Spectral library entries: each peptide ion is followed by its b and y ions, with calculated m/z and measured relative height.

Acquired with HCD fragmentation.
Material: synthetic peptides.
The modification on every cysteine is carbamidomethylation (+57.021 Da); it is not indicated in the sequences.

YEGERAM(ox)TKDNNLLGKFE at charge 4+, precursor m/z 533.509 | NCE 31
148.060 / 0.17 y1
293.113 / 0.30 b2
295.129 / 0.30 y2
297.168 / 0.04 y5++
350.135 / 0.01 b3
423.224 / 0.07 y3
437.859 / 0.01 b11+++
475.874 / 0.03 b12+++
480.245 / 0.44 y4
513.568 / 0.01 b13+++
525.267 / 0.02 y9++
551.619 / 0.01 y14+++
589.314 / 0.02 y10++
593.329 / 0.54 y5
599.264 / 0.01 b10++
613.640 / 1.00 y16+++
656.285 / 0.06 b11++
656.655 / 0.52 y17+++
706.413 / 0.05 y6
713.307 / 0.21 b12++
769.849 / 0.03 b13++
934.499 / 0.01 y8
1049.526 / 0.02 y9

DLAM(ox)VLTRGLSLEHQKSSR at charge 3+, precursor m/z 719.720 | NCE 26
175.119 / 0.33 y1
229.118 / 0.17 b2
300.155 / 0.12 b3
371.701 / 0.15 y6++
447.191 / 0.07 b4
477.278 / 0.09 y4
536.281 / 0.05 y9++
605.337 / 0.09 y5
659.343 / 1.00 b6
699.384 / 0.14 y12++
742.395 / 0.15 y6
776.911 / 0.12 b14++
806.450 / 0.16 y14++
840.941 / 0.07 b15++
855.984 / 0.17 y15++
871.438 / 0.13 y7
929.502 / 0.10 y16++
965.020 / 0.19 y17++
1071.554 / 0.09 y9

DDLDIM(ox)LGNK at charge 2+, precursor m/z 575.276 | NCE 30
147.113 / 0.44 y1
231.061 / 0.58 b2
261.156 / 0.13 y2
318.177 / 0.27 y3
344.145 / 0.22 b3
431.261 / 0.24 y4
459.172 / 0.29 b4
460.250 / 0.18 y8++
572.256 / 0.04 b5
578.297 / 0.44 y5
691.381 / 0.53 y6
719.292 / 0.05 b6
806.408 / 1.00 y7
919.492 / 0.22 y8

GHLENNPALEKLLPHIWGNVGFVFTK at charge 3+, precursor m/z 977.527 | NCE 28
147.113 / 0.19 y1
195.088 / 1.00 b2
248.160 / 0.25 y2
308.172 / 0.66 b3
395.229 / 0.34 y3
437.214 / 0.32 b4
551.257 / 0.19 b5
658.852 / 0.31 b12++
665.300 / 0.46 b6
698.387 / 0.18 y6
702.875 / 0.11 y12++
715.394 / 0.24 b13++
751.401 / 0.48 y13++
797.456 / 0.10 y7
807.943 / 0.51 y14++
832.449 / 0.33 b15++
888.991 / 0.17 b16++
946.474 / 0.25 b9
968.520 / 0.27 y9
1075.517 / 0.22 b10
1133.641 / 0.20 y20++
1154.599 / 0.49 y10
1267.683 / 0.13 y11
1268.677 / 0.24 b23++
1368.747 / 0.15 y24++
1429.780 / 0.26 b13
1501.795 / 0.44 y13

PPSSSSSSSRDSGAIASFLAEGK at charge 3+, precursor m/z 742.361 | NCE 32
147.113 / 0.34 y1
195.113 / 0.26 b2
204.134 / 1.00 y2
282.145 / 0.10 b3
333.177 / 0.38 y3
404.214 / 0.37 y4
517.298 / 0.14 y5
645.781 / 0.20 b14++
664.366 / 0.12 y6
702.323 / 0.24 b15++
737.842 / 0.39 b16++
751.398 / 0.17 y7
781.358 / 0.56 b17++
822.436 / 0.28 y8
841.921 / 0.18 y17++
854.892 / 0.68 b18++
911.434 / 0.45 b19++
928.953 / 0.22 y19++
946.953 / 0.29 b20++
972.469 / 0.38 y20++
1011.474 / 0.25 b21++
1015.985 / 0.75 y21++
1064.511 / 0.92 y22++